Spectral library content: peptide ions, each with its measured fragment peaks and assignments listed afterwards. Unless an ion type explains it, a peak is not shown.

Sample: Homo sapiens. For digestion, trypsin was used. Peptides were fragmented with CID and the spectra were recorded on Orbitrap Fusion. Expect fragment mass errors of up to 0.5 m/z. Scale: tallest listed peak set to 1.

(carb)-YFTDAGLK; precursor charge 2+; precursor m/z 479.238
136.09,0.022 [immonium Y]  179.08,0.157 [a1]
207.00,0.238 [b1]  354.10,0.231 [b2]
355.10,0.019 [b2 isotope]  388.31,0.037 [y4]
455.18,0.088 [b3]  456.08,0.017 [b3 isotope]
470.16,1.000 [parent-18^2]  503.25,0.135 [y5]
504.29,0.026 [y5 isotope]  570.18,0.021 [b4]
604.29,0.443 [y6]  605.31,0.082 [y6 isotope]
641.20,0.022 [b5]  751.34,0.809 [y7]
752.35,0.176 [y7 isotope]  811.23,0.078 [b7]
812.21,0.018 [b7 isotope]
Reliability: probable, 85%

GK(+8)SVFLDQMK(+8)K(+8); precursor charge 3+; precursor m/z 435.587
137.12,0.151 [y1-18]  155.17,0.029 [y1]
177.10,0.023 [b2-17]  194.19,0.121 [b2]
333.36,0.068 [y5^2]  380.31,0.042 [b4]
389.67,0.066 [y6^2]  416.76,0.085 [y10^3]
422.29,0.050 [y3]  429.61,0.605 [parent-18^3]
463.36,0.155 [y7^2]  512.79,0.109 [y8^2]
527.25,0.084 [b5]  550.31,0.052 [y4]
556.22,1.000 [y9^2]  575.90,0.047 [b10^2]
640.35,0.028 [b6]  665.31,0.128 [y5]
666.47,0.028 [y5 isotope]  755.32,0.065 [b7]
778.38,0.035 [y6]  925.45,0.037 [y7]
Reliability: confident, 99%

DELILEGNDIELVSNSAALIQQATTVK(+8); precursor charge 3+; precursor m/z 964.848
355.18,0.176 [y3]  358.12,0.137 [b3]
456.22,0.267 [y4]  471.19,0.240 [b4]
527.25,0.139 [y5]  584.37,0.121 [b5]
655.32,0.197 [y6]  713.32,0.206 [b6]
766.42,0.074 [y7-17]  783.34,0.441 [y7]
784.47,0.135 [y7 isotope]  871.52,0.114 [b16^2]
896.50,0.486 [y8]  897.65,0.268 [y8 isotope]
942.57,0.224 [b18^2]  947.94,0.093 [y18^2]
999.18,0.386 [b19^2]  1009.56,0.213 [y9]
1010.62,0.110 [y9 isotope]  1055.67,0.353 [b20^2]
1080.61,0.201 [y10]  1081.66,0.203 [y21-18^2]
1090.73,0.593 [y21^2]  1112.43,0.107 [b10]
1151.63,0.081 [y11]  1155.18,0.507 [y22^2]
1183.68,0.123 [b22^2]  1202.75,0.194 [y23-18^2]
1211.81,0.785 [y23^2]  1219.26,0.839 [b23^2]
1238.57,0.074 [y12]  1241.45,0.097 [b11]
1268.62,0.176 [y24^2]  1269.66,0.262 [b24^2]
1311.32,0.264 [b25-18^2]  1360.90,1.000 [b26-18^2]
1369.75,0.141 [b26^2]  1453.59,0.425 [b13]
1454.62,0.265 [b13 isotope]
Reliability: confident, 99%

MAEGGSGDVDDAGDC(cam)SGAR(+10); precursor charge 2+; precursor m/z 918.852
560.25,0.456 [y5]  675.15,0.188 [y6]
705.25,0.198 [b8]  732.24,0.839 [y7]
733.31,0.269 [y7 isotope]  786.19,0.290 [b9-18 or y8-17]
803.28,0.870 [y8]  910.06,0.397 [parent-18^2]
1033.25,1.000 [y10]  1132.33,0.367 [y11]
1133.32,0.232 [y11 isotope]  1247.37,0.261 [y12]
1304.38,0.347 [y13]  1305.36,0.344 [y13 isotope]
Reliability: confident, 99%

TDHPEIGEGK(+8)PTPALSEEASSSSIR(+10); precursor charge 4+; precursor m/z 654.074
385.23,0.244 [y3]  440.21,0.169 [b8^2]
472.21,0.387 [y4]  541.21,0.276 [y5-18 or b16-18^3]
559.22,0.248 [y5]  590.20,0.216 [b17^3]
628.32,0.120 [y6-18]  633.18,1.000 [b18^3]
636.19,0.363 [b12^2]  685.83,0.686 [b20^3]
717.33,0.218 [y7]  718.46,0.115 [y7 isotope]
719.90,0.158 [b14^2]  776.51,0.580 [b15^2]
810.53,0.275 [b24^3]  820.14,0.344 [b16^2]
846.38,0.161 [y8]  884.54,0.265 [b17^2]
949.30,0.462 [b18^2]  957.40,0.111 [y9-18]
1055.47,0.115 [b10-17]
Reliability: confident, 99%